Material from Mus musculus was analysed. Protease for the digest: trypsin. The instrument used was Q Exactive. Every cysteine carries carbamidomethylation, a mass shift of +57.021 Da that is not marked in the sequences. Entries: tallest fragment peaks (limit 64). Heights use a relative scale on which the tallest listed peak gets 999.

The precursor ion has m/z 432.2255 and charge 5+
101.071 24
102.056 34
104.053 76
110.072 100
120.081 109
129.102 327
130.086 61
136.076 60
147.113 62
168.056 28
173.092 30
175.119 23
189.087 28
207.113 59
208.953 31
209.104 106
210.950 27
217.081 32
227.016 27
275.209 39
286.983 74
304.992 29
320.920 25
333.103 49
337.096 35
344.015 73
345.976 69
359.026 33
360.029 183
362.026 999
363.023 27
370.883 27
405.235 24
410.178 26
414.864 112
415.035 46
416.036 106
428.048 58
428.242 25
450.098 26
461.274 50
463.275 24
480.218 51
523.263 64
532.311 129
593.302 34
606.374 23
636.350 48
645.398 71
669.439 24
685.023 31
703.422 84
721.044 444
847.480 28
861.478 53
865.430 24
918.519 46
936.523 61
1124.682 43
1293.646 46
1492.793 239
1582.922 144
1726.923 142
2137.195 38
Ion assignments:
ion	m/z
immonium E	102.056
immonium M	104.053
immonium H	110.072
y1-H2O	129.102
y1-NH3	130.086
y1	147.113
b2	209.104
y2	275.209
b4	410.178
y4	461.274
b5	523.263
y5	532.311
b6	636.350
y6	645.398
b8-H2O	847.480
y8	861.478
b9-H2O	918.519
b9	936.523
Possible identities: {"AHSNILKTAMDNSEIAGEKK": 0.99}
Modifications: none
Formula: C90H153N27O32S
Precursor mass error: +0.7 ppm
Share of listed intensity explained: 26%
Bond coverage: 11 of 19
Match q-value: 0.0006
Protein match: MICOS complex subunit Mic60 (Immt, Q8CAQ8)
Order taken from the database: A1-H2, S3-N4, K7-A9, M10-N12, S13-E14, G17-E18